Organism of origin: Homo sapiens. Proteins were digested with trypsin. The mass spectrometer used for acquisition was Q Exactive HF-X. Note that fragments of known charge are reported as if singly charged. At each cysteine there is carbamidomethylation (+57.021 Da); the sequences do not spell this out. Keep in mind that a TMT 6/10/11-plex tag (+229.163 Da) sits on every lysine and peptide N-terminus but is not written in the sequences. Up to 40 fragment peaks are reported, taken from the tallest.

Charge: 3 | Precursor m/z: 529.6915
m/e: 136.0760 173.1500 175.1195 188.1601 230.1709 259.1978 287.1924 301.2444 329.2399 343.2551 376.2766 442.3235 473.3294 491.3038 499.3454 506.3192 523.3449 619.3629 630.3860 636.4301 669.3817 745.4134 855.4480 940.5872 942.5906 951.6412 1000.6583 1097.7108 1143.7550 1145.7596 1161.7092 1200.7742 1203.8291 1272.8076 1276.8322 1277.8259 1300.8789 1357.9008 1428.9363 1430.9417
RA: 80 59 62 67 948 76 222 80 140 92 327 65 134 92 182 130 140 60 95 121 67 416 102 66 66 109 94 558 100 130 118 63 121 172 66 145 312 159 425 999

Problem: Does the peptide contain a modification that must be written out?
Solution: No reportable modification.

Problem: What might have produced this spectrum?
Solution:
1. GPPLKLFK, probability 0.99

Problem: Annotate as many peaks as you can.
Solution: 230.1709 whole tag, 259.1978 a1, 287.1924 b1, 376.2766 y1, 506.3192 y2-NH3, 523.3449 y2, 636.4301 y3, 951.6412 b5, 1203.8291 y6, 1300.8789 y7

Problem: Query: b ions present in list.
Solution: b1 and b5.

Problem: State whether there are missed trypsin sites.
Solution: The number of missed sites is 1: after K5.

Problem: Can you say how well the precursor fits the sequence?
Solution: m/z calculated: 529.6915. Resulting error: -0.1 ppm.